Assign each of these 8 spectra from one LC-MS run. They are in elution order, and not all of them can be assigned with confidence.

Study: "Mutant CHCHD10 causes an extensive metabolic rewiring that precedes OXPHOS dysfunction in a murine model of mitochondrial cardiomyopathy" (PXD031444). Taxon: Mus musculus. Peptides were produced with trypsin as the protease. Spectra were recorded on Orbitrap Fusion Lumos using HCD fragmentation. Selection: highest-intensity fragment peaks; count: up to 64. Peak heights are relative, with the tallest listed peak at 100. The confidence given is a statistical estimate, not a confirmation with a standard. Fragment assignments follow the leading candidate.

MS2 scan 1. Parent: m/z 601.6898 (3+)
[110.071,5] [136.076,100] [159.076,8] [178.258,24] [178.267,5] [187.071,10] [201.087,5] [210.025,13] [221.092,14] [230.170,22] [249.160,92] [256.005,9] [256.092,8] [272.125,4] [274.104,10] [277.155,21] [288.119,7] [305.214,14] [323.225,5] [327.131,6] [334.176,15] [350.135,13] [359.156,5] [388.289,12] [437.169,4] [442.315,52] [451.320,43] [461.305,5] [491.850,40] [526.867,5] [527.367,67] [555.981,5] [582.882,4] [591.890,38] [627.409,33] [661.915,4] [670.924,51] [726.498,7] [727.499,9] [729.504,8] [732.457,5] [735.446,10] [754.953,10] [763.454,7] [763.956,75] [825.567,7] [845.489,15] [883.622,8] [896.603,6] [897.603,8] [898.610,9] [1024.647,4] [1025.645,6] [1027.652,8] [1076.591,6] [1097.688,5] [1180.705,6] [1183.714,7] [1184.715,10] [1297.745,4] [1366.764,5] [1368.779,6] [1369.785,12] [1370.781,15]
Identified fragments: 136.076 [Y immonium], 249.160 [a2], 763.956 [y9++], 527.367 [y4++], 442.315 [y2++], 670.924 [y7++], 451.320 [y1], 491.850 [y3++], 591.890 [y5++], 627.409 [y6++], 277.155 [b2], 334.176 [b3], 845.489 [y10++], 305.214 [cleaved tag], 221.092 [internal-YG], 350.135 [internal-YGE], 735.446 [y8++], 754.953 [y9-H2O++], 187.071 [internal-GE], 274.104 [internal-GES], 883.622 [y2], 256.092 [internal-GES-H2O], 159.076 [internal-SA], 288.119 [internal-ESA], 201.087 [internal-AE], 732.457 [internal-EAVK[TMTpro]], 359.156 [internal-SAEA], 272.125 [internal-AEA], 437.169 [internal-YGES], 582.882 [y5-H2O++], 661.915 [y7-H2O++]
Putative peptide: IYGESAEAVK[TMTpro]K[TMTpro] - 99%
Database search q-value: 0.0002
Source protein: RNA-binding protein FXR1 (Fxr1, Q61584)
Taxon: Mus musculus
Neutral mass: 1802.048 Da
Order taken from the database: none

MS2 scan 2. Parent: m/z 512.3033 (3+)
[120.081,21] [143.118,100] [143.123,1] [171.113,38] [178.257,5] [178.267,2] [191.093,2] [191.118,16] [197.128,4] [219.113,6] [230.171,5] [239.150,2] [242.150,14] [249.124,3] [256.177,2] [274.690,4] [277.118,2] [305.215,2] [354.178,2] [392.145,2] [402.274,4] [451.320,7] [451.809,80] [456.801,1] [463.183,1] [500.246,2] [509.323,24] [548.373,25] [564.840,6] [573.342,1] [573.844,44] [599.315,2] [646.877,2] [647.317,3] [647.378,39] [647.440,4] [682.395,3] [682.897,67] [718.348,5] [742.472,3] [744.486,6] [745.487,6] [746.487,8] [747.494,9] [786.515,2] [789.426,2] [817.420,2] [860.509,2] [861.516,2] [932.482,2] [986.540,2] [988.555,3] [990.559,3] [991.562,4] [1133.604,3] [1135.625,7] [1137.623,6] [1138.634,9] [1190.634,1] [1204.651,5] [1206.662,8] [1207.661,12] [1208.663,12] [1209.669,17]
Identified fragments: 143.118 [a2], 451.809 [y5++], 682.897 [y9++], 573.844 [y7++], 647.378 [y8++], 171.113 [b2], 548.373 [y2], 509.323 [y6++], 120.081 [F immonium], 191.118 [internal-AF-CO], 242.150 [b3], 451.320 [y1], 219.113 [internal-AF], 564.840 [y7-H2O++], 647.440 [y3], 402.274 [y4++], 197.128 [internal-VP], 274.690 [y2++], 249.124 [internal-FE-CO], 305.215 [cleaved tag], 500.246 [b5-H2O], 392.145 [internal-FED], 256.177 [internal-VR], 277.118 [internal-FE], 786.515 [y4-NH3], 463.183 [internal-AFED]
Putative peptide: GIAFEDVRVPK[TMTpro] - 99%
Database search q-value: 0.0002
Source protein: Medium-chain specific acyl-CoA dehydrogenase, mitochondrial (Acadm, P45952)
Taxon: Mus musculus
Neutral mass: 1533.888 Da
Order taken from the database: G1-I2

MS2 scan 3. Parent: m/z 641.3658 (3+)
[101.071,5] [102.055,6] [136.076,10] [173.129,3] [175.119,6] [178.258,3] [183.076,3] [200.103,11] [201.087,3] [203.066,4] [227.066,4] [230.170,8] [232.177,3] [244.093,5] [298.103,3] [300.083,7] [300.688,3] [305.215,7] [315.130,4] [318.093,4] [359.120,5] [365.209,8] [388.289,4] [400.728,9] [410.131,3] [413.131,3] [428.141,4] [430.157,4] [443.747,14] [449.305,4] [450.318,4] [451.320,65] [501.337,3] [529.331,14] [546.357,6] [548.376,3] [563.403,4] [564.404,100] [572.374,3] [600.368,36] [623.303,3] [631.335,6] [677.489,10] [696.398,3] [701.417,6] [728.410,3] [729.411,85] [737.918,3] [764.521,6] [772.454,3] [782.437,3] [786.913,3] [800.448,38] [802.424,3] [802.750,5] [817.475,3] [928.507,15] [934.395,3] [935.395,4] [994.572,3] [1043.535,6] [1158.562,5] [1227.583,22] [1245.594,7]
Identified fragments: 564.404 [y2], 729.411 [b4], 451.320 [y1], 800.448 [b5], 600.368 [b3], 1227.583 [b9-H2O], 928.507 [b6], 529.331 [b2], 200.103 [internal-AQ], 677.489 [y3], 1245.594 [b9], 305.215 [cleaved tag], 300.083 [internal-DDS-H2O], 764.521 [y4], 1043.535 [b7], 701.417 [a4], 102.055 [E immonium], 1158.562 [b8], 359.120 [internal-QDD], 244.093 [internal-QD], 101.071 [Q immonium], 318.093 [internal-DDS], 315.130 [internal-AQD], 203.066 [internal-DS], 430.157 [internal-AQDD], 572.374 [a3], 994.572 [y6], 501.337 [a2], 772.454 [a5], 782.437 [b5-H2O], 183.076 [internal-AE-H2O], 201.087 [internal-AE]
Putative peptide: [TMTpro]-E[Dehydrated]LAEAQDDSILK[TMTpro] - 90%
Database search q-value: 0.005
Source protein: ATP synthase F(0) complex subunit e, mitochondrial (Atp5me, Q06185)
Taxon: Mus musculus
Neutral mass: 1921.076 Da
Order taken from the database: E1-L2

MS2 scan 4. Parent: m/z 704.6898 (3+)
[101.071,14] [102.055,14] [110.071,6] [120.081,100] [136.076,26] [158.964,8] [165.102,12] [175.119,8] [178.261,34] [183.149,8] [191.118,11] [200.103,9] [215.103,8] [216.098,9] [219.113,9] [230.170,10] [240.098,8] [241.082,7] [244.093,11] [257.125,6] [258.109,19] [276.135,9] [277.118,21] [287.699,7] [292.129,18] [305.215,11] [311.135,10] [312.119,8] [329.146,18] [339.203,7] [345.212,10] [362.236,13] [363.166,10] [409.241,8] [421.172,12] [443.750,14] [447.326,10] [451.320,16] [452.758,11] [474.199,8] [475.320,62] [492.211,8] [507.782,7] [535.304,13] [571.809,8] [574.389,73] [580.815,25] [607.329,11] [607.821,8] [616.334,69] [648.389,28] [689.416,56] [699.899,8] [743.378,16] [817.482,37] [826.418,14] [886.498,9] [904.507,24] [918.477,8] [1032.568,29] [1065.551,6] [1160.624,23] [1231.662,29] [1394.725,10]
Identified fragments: none
Putative peptide: none found
Neutral mass: 2111.048 Da

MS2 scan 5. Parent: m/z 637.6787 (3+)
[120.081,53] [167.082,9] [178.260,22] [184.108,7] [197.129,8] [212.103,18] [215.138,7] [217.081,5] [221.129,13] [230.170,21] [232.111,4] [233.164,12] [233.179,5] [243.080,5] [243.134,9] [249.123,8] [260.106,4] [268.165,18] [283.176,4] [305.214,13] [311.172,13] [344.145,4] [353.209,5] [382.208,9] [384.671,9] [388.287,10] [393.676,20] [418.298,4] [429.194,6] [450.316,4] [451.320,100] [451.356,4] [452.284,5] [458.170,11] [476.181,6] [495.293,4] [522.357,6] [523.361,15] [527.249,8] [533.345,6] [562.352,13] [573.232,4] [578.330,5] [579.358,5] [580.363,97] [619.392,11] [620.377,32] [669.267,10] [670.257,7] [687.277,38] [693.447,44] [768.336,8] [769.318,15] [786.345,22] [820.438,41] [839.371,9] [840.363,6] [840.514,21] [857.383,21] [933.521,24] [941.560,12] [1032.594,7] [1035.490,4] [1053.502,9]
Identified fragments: 451.320 [y1], 580.363 [y2], 120.081 [F immonium], 693.447 [y3], 687.277 [b6], 786.345 [b7], 857.383 [b8], 840.514 [y4], 212.103 [internal-PN], 769.318 [b7-NH3], 221.129 [internal-TF-CO], 311.172 [internal-PNV], 305.214 [cleaved tag], 562.352 [y2-H2O], 941.560 [y5], 458.170 [b4-H2O], 669.267 [b6-H2O], 1053.502 [b10-H2O], 382.208 [internal-PNVA], 839.371 [b8-H2O], 243.134 [internal-LE], 249.123 [internal-TF], 768.336 [b7-H2O], 197.129 [internal-LT-H2O], 184.108 [internal-PN-CO], 215.138 [internal-LT], 476.181 [b4], 840.363 [b8-NH3], 217.081 [internal-TD], 243.080 [b2-NH3], 260.106 [b2], 495.293 [internal-PNVAL], 573.232 [b5], 232.111 [a2]
Putative peptide: QMTDPNVALTFLEK[TMTpro] - 99%
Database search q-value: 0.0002
Source protein: 26S proteasome non-ATPase regulatory subunit 13 (Psmd13, Q9WVJ2)
Taxon: Mus musculus
Neutral mass: 1910.014 Da
Order taken from the database: Q1-M2, T3-D4

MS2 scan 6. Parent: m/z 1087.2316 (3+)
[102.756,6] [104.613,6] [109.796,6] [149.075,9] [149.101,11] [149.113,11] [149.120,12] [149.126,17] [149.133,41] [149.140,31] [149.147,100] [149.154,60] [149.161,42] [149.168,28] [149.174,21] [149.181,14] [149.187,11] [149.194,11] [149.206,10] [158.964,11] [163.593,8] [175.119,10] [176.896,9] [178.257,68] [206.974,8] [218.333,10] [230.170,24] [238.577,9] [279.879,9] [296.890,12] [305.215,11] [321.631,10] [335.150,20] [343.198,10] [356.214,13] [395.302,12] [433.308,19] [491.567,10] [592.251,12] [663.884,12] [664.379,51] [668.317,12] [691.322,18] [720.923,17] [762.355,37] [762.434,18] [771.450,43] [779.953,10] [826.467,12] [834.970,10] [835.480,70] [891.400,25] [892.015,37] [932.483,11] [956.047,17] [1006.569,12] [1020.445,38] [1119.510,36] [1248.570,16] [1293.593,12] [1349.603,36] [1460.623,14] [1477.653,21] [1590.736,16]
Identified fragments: 835.480 [b9++], 664.379 [b6++], 771.450 [b8++], 1020.445 [y8], 762.355 [y6], 892.015 [b10++], 1119.510 [y9], 1349.603 [y11], 891.400 [y7], 1477.653 [y12], 335.150 [y2], 433.308 [b1], 762.434 [b8-H2O++], 691.322 [y5], 956.047 [b11++], 720.923 [b7++], 1590.736 [y13], 1248.570 [y10], 1460.623 [y12-NH3], 592.251 [y4], 1006.569 [b12++], 826.467 [b9-H2O++], 305.215 [cleaved tag], 343.198 [internal-LTQ], 175.119 [y1]
Putative peptide: [TMTpro]-KK[TMTpro]MESDLTQLQTEVEEAVQEC[Carbamidomethyl]R - 60% / K[TMTpro]K[TMTpro]MESDLTQLQTEVEEAVQEC[Carbamidomethyl]R - 40%
The doubt is over which residue is modified.
Source protein: Myosin-6 (Myh6, Q02566)
Taxon: Mus musculus
Neutral mass: 3258.673 Da

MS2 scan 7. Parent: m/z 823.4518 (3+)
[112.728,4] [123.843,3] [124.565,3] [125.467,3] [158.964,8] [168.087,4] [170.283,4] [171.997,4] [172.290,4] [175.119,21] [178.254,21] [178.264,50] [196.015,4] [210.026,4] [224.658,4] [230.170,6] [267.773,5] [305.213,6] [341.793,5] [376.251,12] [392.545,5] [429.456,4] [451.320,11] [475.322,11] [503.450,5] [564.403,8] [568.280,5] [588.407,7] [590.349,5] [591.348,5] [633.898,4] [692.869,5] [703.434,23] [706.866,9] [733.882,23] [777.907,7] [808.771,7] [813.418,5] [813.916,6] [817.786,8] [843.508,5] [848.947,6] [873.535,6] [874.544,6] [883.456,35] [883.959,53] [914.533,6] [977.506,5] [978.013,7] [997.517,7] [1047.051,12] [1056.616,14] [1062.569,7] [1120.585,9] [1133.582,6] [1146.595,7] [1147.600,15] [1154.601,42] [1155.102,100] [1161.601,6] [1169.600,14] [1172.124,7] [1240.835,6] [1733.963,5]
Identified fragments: 883.959 [y19++ M+1], 883.456 [y19++], 733.882 [y16++], 703.434 [b4], 175.119 [y1], 1056.616 [y12], 376.251 [b1], 1047.051 [y22++], 475.322 [b2], 817.786 [p-NH3+++], 997.517 [y21++], 588.407 [b3], 874.544 [b6 M+1], 914.533 [y10], 873.535 [b6], 305.213 [cleaved tag], 843.508 [y9]
Putative peptide: [TMTpro]-AVLDVAETGTEAAAATGVIGGIR plus a sodium ion in place of a proton (+21.982 Da), site not determined - 40%
Neutral mass: 2467.334 Da

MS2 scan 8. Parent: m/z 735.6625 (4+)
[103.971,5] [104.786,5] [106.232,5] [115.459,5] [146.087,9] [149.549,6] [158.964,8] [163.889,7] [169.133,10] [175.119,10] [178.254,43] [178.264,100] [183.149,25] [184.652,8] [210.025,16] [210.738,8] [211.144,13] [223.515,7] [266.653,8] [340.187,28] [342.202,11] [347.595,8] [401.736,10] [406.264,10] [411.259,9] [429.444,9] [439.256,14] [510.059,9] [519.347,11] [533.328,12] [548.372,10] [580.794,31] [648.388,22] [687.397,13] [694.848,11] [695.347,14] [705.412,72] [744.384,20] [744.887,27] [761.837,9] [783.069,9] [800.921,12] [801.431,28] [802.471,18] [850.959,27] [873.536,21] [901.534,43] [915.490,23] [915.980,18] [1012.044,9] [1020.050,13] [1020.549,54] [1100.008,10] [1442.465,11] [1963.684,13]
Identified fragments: 705.412 [b4], 901.534 [b6], 580.794 [y9++], 340.187 [internal-PLE], 744.887 [y12++ M+1], 648.388 [b3], 873.536 [a6], 744.384 [y12++], 802.471 [b5], 695.347 [y11++ M+1], 439.256 [internal-VPLE], 687.397 [b4-H2O], 1020.050 [y17++], 800.921 [y13++], 519.347 [b2], 342.202 [internal-LEV], 694.848 [y11++], 175.119 [y1], 406.264 [b1], 401.736 [y6++]
Putative peptide: [TMTpro]-TLEGPVPLEVIVIDQN[Deamidated]DNRPIFR - 55% / [TMTpro]-TLEGPVPLEVIVIDQ[Deamidated]NDNRPIFR - 35% / [TMTpro]-TLEGPVPLEVIVIDQNDN[Deamidated]RPIFR - 10%
The doubt is over which residue is modified.
Neutral mass: 2938.621 Da